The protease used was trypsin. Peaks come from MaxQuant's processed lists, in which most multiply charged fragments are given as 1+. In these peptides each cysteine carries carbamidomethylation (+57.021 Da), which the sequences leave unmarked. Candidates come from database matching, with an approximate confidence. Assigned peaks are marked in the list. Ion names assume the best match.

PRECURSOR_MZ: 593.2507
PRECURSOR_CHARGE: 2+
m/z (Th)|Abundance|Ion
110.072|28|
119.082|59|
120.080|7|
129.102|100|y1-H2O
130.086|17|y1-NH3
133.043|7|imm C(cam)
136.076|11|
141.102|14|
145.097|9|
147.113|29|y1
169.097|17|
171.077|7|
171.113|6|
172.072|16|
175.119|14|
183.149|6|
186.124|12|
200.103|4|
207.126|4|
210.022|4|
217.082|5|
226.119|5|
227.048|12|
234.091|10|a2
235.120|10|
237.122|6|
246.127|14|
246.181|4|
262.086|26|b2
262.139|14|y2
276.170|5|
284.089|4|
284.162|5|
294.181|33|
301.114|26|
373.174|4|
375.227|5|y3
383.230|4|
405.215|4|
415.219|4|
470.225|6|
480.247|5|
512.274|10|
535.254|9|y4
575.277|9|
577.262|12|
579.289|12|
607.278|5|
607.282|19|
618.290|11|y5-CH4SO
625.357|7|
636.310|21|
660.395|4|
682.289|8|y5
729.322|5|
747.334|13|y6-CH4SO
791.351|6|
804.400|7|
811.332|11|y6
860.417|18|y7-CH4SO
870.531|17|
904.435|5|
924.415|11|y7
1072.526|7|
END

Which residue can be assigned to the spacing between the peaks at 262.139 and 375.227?
The interval measures 113.088 and matches leucine or isoleucine (L/I), residue mass 113.084.

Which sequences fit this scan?
TCLEM[+15.9949]CIDK - very high

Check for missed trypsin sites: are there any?
None.